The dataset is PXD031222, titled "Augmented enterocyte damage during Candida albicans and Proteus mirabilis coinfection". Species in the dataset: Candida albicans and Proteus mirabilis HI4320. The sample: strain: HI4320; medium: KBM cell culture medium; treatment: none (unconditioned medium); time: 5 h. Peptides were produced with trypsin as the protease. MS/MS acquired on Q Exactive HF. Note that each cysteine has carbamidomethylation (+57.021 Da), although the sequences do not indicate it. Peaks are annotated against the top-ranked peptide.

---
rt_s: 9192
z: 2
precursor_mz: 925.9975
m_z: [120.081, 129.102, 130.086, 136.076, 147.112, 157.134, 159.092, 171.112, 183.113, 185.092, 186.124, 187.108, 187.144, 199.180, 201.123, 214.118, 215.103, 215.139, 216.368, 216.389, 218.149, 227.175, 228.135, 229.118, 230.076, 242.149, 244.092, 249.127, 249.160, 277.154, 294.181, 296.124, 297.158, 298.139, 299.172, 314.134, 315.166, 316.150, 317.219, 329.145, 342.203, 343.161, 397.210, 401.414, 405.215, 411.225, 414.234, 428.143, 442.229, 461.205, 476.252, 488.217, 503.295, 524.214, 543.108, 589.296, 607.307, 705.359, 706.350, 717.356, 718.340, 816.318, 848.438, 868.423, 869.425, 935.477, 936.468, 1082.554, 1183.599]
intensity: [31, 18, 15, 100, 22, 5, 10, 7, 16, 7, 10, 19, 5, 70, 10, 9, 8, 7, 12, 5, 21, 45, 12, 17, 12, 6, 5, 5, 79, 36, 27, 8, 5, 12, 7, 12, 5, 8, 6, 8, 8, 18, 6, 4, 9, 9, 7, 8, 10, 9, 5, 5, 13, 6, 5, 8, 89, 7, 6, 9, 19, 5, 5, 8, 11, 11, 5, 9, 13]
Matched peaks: 120.081 -> immonium F; 129.102 -> y1-H2O; 130.086 -> y1-NH3; 147.112 -> y1; 199.180 -> a2; 227.175 -> b2; 277.154 -> y2-NH3; 294.181 -> y2; 296.124 -> PSE-H2O internal; 297.158 -> NVT-H2O internal; 314.134 -> PSE internal; 315.166 -> NVT internal; 329.145 -> DNV internal; 342.203 -> ILD internal; 343.161 -> LDN internal; 405.215 -> y3-H2O; 442.229 -> LDNV internal; 461.205 -> PSEF internal; 476.252 -> FSLQ internal; 589.296 -> y5-H2O; 607.307 -> y5; 717.356 -> y6-H2O; 718.340 -> y6-NH3; 935.477 -> y8; 1082.554 -> y9; 1183.599 -> y10
Best match: IILDNVTFSLQPSEFK
Confidence: confident, 99%
Precursor mass error: -1.1 ppm; Intensity explained: 49%; Bond coverage: 7 of 15; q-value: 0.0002; From protein: ABC transporter, ATP-binding protein (PMI1176, B4EVW3); Protein positions: 21-36; Species: Proteus mirabilis; Residues whose order the peaks leave open: L3-V6, S9-Q11, P12-E14
Probable co-eluting peptide: YLLDDNTFYSDWVAK, charge 2, m/z 925.44; its peaks: 218.149 -> y2; 317.219 -> y3; 503.295 -> y4; 705.359 -> y6; 868.423 -> y7